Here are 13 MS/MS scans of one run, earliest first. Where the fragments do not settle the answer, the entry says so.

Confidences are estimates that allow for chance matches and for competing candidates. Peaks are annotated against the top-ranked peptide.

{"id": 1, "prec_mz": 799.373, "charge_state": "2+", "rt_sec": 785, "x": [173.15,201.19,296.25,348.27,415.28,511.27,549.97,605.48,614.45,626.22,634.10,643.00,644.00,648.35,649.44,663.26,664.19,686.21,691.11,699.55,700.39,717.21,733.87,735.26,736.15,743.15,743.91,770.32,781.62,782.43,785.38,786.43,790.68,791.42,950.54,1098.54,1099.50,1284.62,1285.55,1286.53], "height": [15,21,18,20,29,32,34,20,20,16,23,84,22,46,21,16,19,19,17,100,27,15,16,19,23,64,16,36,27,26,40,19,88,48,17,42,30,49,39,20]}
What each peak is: 348.27: y4 | 511.27: y5 | 648.35: y6 | 785.38: y7 | 1098.54: y10 | 549.97: y10²⁺ | 614.45: y11²⁺ | 1284.62: y12 | 643.00: y12²⁺ | 699.55: y13²⁺ | 743.15: y14²⁺ | 201.19: b2 | 950.54: b9 | 605.48: y11-H2O²⁺ | 733.87: y14-H2O²⁺ | 296.25: b3-H2O | 173.15: a2 | 790.68: prec-H2O²⁺ | 649.44: y6+i | 786.43: y7+i | 1099.50: y10+i | 1285.55: y12+i
Potential peptides:
1. LSIGEGQQHHM(+31.99)GGSK [high]
Elemental formula: C64H104N22O24S

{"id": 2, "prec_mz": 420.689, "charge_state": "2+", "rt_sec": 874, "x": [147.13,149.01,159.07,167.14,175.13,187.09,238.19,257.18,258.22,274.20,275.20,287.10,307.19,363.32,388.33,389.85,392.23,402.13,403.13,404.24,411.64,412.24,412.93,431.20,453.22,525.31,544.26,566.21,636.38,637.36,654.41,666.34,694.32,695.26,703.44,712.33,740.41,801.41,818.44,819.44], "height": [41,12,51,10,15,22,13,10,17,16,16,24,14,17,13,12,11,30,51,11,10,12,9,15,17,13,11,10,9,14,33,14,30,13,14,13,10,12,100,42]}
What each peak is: 147.13: y1 | 275.20: y2 | 388.33: y3 | 525.31: y4 | 654.41: y5 | 363.32: y6²⁺ | 187.09: b2 | 453.22: b4 | 566.21: b5 | 694.32: b6 | 257.18: y2-H2O | 258.22: y2-NH3 | 636.38: y5-H2O | 637.36: y5-NH3 | 159.07: a2 | 666.34: a6 | 411.64: prec-H2O²⁺ | 695.26: b6+i
Potential peptides:
1. DAEDLQK and a sodium ion in place of a proton (+21.982 Da), position not fixed by the fragments [high]

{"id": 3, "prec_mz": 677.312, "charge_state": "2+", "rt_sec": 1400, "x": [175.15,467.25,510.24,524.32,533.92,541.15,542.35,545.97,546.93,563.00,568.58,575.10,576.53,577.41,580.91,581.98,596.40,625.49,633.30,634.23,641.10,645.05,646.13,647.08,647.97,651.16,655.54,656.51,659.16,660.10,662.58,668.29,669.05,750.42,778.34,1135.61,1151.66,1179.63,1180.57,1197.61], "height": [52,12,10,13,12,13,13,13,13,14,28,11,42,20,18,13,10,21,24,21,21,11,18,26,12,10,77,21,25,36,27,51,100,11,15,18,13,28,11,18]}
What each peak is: -
Potential peptides: unknown

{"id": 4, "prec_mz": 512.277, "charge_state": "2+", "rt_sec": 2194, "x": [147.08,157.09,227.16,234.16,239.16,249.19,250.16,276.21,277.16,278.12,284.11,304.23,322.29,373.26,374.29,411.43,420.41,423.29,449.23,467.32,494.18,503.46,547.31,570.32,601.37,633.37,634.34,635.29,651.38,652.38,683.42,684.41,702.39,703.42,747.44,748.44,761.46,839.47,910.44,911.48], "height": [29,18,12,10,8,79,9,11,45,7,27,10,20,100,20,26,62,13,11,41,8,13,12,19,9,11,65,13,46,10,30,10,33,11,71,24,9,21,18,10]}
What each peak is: 147.08: y1 | 276.21: y2 | 373.26: y3 | 601.37: y5 | 702.39: y6 | 839.47: y7 | 420.41: y7²⁺ | 322.29: b3 | 423.29: b4 | 651.38: b6 | 748.44: b7 | 411.43: y7-H2O²⁺ | 304.23: b3-H2O | 633.37: b6-H2O | 157.09: a2 | 503.46: prec-H2O²⁺ | 374.29: y3+i | 652.38: b6+i | 703.42: y6+i
Potential peptides:
1. AIHTLDPEK [very high]
Elemental formula: C45H74N12O15

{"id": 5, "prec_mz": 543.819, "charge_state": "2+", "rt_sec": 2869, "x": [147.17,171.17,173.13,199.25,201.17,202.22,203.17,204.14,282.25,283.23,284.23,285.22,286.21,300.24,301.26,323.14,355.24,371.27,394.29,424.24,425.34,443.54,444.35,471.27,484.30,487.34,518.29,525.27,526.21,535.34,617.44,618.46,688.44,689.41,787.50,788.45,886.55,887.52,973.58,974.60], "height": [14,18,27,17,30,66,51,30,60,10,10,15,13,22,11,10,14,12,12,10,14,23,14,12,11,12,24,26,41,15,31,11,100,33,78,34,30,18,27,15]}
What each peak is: 147.17: y1 | 355.24: y3 | 518.29: y4 | 617.44: y5 | 688.44: y6 | 787.50: y7 | 394.29: y7²⁺ | 886.55: y8 | 973.58: y9 | 487.34: y9²⁺ | 201.17: b2 | 300.24: b3 | 282.25: b3-H2O | 173.13: a2 | 371.27: a4 | 618.46: y5+i | 689.41: y6+i | 788.45: y7+i | 887.52: y8+i | 974.60: y9+i
Potential peptides:
1. LSVVAVYHAK [very high]
Elemental formula: C51H83N13O13

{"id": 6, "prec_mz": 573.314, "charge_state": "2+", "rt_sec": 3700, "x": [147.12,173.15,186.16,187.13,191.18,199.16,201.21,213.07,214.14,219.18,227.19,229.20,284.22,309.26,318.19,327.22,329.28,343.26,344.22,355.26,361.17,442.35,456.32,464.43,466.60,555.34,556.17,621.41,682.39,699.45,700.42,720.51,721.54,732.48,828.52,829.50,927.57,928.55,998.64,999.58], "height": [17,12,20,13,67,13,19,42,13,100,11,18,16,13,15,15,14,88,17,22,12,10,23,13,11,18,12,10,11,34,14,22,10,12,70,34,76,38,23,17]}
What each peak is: 147.12: y1 | 343.26: y3 | 456.32: y4 | 699.45: y6 | 828.52: y7 | 927.57: y8 | 464.43: y8²⁺ | 998.64: y9 | 219.18: b2 | 318.19: b3 | 999.58: b9 | 229.20: y2-NH3 | 682.39: y6-NH3 | 201.21: b2-H2O | 191.18: a2 | 700.42: y6+i | 829.50: y7+i | 928.55: y8+i
Potential peptides:
1. FAVEQDIPVK [very high]
Elemental formula: C53H84N12O16

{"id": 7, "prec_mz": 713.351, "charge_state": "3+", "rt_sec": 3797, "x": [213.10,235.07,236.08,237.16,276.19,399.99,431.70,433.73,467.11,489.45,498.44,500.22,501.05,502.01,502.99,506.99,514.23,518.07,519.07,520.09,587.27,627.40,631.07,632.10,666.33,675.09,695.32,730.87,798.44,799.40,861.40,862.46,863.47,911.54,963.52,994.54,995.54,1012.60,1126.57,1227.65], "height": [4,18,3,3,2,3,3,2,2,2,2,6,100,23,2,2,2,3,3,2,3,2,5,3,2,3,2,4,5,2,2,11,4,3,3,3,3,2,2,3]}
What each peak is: 276.19: y2 | 666.33: y6 | 862.46: y8 | 431.70: y8²⁺ | 963.52: y9 | 1126.57: y10 | 1227.65: y11 | 514.23: b4 | 627.40: b5 | 798.44: b7 | 399.99: b7²⁺ | 911.54: b8 | 1012.60: b9 | 506.99: b9²⁺ | 235.07: b2-NH3 | 994.54: b9-H2O | 799.40: b7+i | 863.47: y8+i
Potential peptides:
1. HNVYINGITYTPVSSTN(+0.98)EK [high]
Elemental formula: C94H144N24O33

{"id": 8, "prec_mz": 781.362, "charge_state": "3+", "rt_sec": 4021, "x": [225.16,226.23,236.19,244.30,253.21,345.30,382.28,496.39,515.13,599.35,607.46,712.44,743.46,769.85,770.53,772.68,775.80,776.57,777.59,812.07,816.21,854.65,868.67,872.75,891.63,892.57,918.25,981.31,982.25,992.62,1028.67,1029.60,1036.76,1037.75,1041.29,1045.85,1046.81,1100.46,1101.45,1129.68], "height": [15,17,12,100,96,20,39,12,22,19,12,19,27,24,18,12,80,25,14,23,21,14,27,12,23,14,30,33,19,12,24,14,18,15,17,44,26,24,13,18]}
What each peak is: 244.30: y2 | 345.30: y3 | 607.46: y5 | 777.59: y7 | 891.63: y8 | 1028.67: y9 | 515.13: y9²⁺ | 1129.68: y10 | 772.68: y14²⁺ | 816.21: y15²⁺ | 872.75: y16²⁺ | 981.31: y18²⁺ | 1045.85: y19²⁺ | 253.21: b2 | 382.28: b3 | 599.35: b5 | 712.44: b6 | 1100.46: b10 | 812.07: b15²⁺ | 868.67: b16²⁺ | 918.25: b17²⁺ | 226.23: y2-H2O | 1036.76: y19-H2O²⁺ | 1041.29: b19-H2O²⁺ | 225.16: a2 | 496.39: b4 or y13³⁺ | 775.80: prec-H2O³⁺ | 892.57: y8+i | 1029.60: y9+i | 1101.45: b10+i
Potential peptides:
1. DHENCISGEDITHNGIVYTPK [high]

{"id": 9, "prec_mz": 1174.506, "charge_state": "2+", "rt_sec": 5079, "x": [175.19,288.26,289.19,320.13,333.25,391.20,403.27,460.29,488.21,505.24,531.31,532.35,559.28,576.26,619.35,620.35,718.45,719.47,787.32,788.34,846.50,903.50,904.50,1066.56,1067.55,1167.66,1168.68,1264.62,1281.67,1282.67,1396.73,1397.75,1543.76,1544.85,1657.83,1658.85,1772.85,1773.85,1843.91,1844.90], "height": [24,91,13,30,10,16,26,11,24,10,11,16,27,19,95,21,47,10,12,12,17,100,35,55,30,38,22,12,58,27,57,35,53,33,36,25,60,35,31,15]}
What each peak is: 175.19: y1 | 288.26: y2 | 403.27: y3 | 532.35: y4 | 619.35: y5 | 718.45: y6 | 846.50: y7 | 903.50: y8 | 1066.56: y9 | 1167.66: y10 | 1281.67: y11 | 1396.73: y12 | 1543.76: y13 | 1772.85: y15 | 1843.91: y16 | 320.13: b3 | 391.20: b4 | 505.24: b5 | 576.26: b6 | 488.21: b5-NH3 | 559.28: b6-NH3 | 787.32: b8-H2O | 788.34: b8-NH3 | 1264.62: y11-NH3 or b12-H2O | 620.35: y5+i | 719.47: y6+i | 904.50: y8+i | 1168.68: y10+i | 1282.67: y11+i | 1397.75: y12+i | 1544.85: y13+i | 1773.85: y15+i | 1844.90: y16+i
Potential peptides:
1. GDFANANN(+0.98)FDNTYGQVSEDLR [moderate]
2. GDFANAN(+0.98)NFDNTYGQVSEDLR [very low]
These differ only in where the modification sits.

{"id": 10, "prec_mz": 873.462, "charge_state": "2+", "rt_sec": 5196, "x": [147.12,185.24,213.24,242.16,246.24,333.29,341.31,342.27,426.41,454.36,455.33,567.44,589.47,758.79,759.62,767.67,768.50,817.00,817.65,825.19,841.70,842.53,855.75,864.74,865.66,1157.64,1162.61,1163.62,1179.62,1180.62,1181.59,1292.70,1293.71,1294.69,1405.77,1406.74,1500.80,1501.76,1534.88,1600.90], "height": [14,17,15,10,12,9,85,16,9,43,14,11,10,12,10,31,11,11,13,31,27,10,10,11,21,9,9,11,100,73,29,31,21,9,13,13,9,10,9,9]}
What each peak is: 147.12: y1 | 246.24: y2 | 1179.62: y9 | 1292.70: y10 | 1405.77: y11 | 767.67: y12²⁺ | 817.00: y13²⁺ | 213.24: b2 | 341.31: b3 | 454.36: b4 | 567.44: b5 | 1500.80: b12 | 1162.61: y9-NH3 | 185.24: a2 | 426.41: a4 | 864.74: prec-H2O²⁺ | 455.33: b4+i | 1180.62: y9+i | 1293.71: y10+i | 1406.74: y11+i | 1501.76: b12+i
Potential peptides:
1. IVQILPWEQNEQVK + a sodium ion in place of a proton (+21.982 Da) (site open) [high]

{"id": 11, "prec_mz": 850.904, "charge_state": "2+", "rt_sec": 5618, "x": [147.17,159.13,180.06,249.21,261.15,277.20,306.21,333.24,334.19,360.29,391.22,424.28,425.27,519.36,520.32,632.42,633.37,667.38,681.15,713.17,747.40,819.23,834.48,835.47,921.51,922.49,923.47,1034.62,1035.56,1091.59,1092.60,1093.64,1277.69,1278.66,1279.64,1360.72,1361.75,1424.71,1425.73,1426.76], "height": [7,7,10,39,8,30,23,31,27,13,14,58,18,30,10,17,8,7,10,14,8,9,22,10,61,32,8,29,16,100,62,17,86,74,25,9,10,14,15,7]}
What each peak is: 147.17: y1 | 333.24: y3 | 519.36: y4 | 632.42: y5 | 747.40: y6 | 834.48: y7 | 921.51: y8 | 1034.62: y9 | 1091.59: y10 | 1277.69: y11 | 1424.71: y12 | 713.17: y12²⁺ | 277.20: b2 | 424.28: b3 | 667.38: b5 | 1425.73: b12 | 249.21: a2 | 159.13: immonium W | 425.27: b3+i | 520.32: y4+i | 633.37: y5+i | 835.47: y7+i | 922.49: y8+i | 1035.56: y9+i | 1092.60: y10+i | 1278.66: y11+i | 1426.76: b12+i
Potential peptides:
1. YLM(+15.99)WGLSSDLWGEK [very high]
Elemental formula: C79H113N17O23S

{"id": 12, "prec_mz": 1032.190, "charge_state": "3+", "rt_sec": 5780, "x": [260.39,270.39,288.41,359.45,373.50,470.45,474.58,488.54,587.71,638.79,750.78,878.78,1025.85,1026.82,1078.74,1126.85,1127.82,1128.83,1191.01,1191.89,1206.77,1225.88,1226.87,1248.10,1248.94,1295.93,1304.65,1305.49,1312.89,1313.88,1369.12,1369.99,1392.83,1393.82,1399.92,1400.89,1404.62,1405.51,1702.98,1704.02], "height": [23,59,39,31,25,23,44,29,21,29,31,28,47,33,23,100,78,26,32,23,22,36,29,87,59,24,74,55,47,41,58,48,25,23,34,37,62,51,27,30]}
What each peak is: -
Potential peptides: none found

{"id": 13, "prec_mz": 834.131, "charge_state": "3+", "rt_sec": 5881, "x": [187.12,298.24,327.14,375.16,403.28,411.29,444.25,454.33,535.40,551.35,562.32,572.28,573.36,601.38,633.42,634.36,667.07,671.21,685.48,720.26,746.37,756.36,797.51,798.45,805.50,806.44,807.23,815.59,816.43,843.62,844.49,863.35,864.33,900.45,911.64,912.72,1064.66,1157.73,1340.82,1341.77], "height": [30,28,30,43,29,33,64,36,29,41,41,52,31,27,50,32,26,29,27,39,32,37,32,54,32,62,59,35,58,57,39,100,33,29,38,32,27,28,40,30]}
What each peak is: 444.25: y4 | 572.28: y5 | 685.48: y6 | 798.45: y7 | 911.64: y8 | 1340.82: y12 | 671.21: y12²⁺ | 720.26: y13²⁺ | 756.36: y14²⁺ | 806.44: y15²⁺ | 863.35: y16²⁺ | 1157.73: b12 | 535.40: b6-H2O | 1341.77: y12+i
Potential peptides:
1. AAPLSLC[+45.9877]ALTAVDQSVLLLKPEAK picked at isotope +3 [high]

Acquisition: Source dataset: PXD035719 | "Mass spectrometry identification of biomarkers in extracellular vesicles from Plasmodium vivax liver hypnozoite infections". Sample details: material: plasma extracellular vesicles. enzyme=trypsin. MS instrument: Orbitrap Fusion Lumos | fragmentation: HCD. The fragment scans are low resolution (about ±0.5 m/z).